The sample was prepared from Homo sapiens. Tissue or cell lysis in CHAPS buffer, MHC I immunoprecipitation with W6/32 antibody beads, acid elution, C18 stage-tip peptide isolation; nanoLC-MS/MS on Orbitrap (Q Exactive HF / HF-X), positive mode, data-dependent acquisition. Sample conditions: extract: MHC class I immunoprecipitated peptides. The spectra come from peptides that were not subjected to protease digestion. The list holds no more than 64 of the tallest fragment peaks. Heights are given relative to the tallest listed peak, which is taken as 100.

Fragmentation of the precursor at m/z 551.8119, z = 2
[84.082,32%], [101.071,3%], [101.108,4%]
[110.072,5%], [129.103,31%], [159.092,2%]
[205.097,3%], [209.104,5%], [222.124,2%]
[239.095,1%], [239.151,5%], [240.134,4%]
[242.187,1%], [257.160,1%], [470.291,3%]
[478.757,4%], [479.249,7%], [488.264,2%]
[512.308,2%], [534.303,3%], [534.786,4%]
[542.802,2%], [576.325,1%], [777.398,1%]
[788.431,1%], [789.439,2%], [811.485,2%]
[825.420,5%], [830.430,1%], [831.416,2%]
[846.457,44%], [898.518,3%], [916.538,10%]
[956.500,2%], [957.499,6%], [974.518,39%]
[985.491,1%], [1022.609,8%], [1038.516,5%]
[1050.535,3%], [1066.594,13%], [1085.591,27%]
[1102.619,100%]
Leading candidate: KQGNVRKSW - 99%
Modified residues: none
Mass error: +4.5 ppm
Share of listed intensity explained: 41%
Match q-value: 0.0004
Protein: Pleckstrin homology domain-containing family A member 2 (PLEKHA2, Q9HB19)
Location: 207-215
Precursor neutral mass: 1101.609 Da
Annotation: 205.10 is y(1) | 576.33 is y(4) | 789.44 is y(6) | 846.46 is y(7) | 974.52 is y(8) | 257.16 is b(2) | 811.49 is b(7) | 898.52 is b(8) | 956.50 is y(8)-H2O | 957.50 is y(8)-NH3 | 478.76 is y(8)-H2O 2+ | 479.25 is y(8)-NH3 2+ | 239.15 is b(2)-H2O | 240.13 is b(2)-NH3 | 101.11 is a(1) | 542.80 is p-H2O 2+ | 84.08 is imm(K-NH3) | 101.07 is imm(Q) | 159.09 is imm(W)